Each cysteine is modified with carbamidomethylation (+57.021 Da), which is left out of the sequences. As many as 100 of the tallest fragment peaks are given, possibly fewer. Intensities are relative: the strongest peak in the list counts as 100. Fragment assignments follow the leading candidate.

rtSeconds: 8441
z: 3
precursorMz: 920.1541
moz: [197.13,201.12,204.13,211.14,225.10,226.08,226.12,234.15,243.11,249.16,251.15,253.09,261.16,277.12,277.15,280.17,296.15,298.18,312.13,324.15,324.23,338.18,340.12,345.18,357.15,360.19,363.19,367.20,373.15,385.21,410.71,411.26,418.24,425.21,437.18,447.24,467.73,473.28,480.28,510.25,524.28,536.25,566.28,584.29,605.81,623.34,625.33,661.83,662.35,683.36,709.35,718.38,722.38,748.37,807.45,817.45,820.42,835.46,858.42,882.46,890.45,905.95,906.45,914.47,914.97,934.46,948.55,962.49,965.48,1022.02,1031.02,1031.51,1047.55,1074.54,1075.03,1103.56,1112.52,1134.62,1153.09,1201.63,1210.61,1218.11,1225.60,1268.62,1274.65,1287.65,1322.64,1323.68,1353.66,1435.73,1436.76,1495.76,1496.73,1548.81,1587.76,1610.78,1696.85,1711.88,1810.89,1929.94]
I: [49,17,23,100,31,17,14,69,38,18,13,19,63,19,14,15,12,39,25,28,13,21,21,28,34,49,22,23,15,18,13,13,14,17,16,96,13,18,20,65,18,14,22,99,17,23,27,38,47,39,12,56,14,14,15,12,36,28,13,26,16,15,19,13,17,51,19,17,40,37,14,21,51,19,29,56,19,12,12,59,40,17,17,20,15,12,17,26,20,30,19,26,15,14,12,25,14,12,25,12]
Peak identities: {"204.13": "y2 +GK", "261.16": "y3 +G", "447.24": "y4 +W", "584.29": "y5 +H", "683.36": "y6 +V", "820.42": "y7 +H", "410.71": "y7++", "934.46": "y8 +N", "467.73": "y8++", "1047.55": "y9 +L", "524.28": "y9++", "1210.61": "y10 +Y", "605.81": "y10++", "662.35": "y11++ +L", "1495.76": "y13 +GD", "748.37": "y13++", "1610.78": "y14 +D", "1810.89": "y16 +SI", "905.95": "y16++", "962.49": "y17++ +L", "1031.02": "y18++ +H", "1074.54": "y19++ +S", "1218.11": "y22++ +SSI", "1274.65": "y23++ +L", "882.46": "y24+++ +P", "211.14": "b2 +LP", "324.23": "b3 +L", "411.26": "b4 +S", "835.46": "b8", "418.24": "b8++", "948.55": "b9 +L", "1435.73": "b14", "718.38": "b14++", "1548.81": "b15 +L", "1711.88": "b16 +Y", "1022.02": "y18-H2O++", "480.28": "b5-H2O", "817.45": "b8-H2O", "623.34": "b12-H2O++", "914.47": "precursor-NH3+++", "201.12": "internal-LS", "225.10": "internal-SH", "249.16": "internal-LY-CO", "251.15": "internal-HL", "277.15": "internal-LY", "280.17": "internal-PLS-H2O", "296.15": "internal-HW-CO", "298.18": "internal-PLS", "324.15": "internal-HW", "385.21": "internal-PLSS", "425.21": "internal-SISH", "906.45": "y16++ isotope", "1031.51": "y18++ isotope", "1075.03": "y19++ isotope"}
Leading candidate: LPLSSISHLSIDGDLYLNHVHWGGK
Est. probability: 0.99
Mods: none
Calculated mass: 2757.4238 Da
Bonds covered: 20 of 24
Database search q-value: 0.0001
Source protein: 32 kDa beta-galactoside-binding lectin (lec-1, P36573)
Protein positions: 122-146
Species: Caenorhabditis elegans
Neutral mass: 2757.440 Da

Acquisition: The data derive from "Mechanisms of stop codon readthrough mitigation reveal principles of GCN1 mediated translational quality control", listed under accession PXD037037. Species in the dataset: Caenorhabditis elegans and Homo sapiens. Digestion was done with trypsin. Precursors were fragmented using HCD; instrument: Q Exactive HF.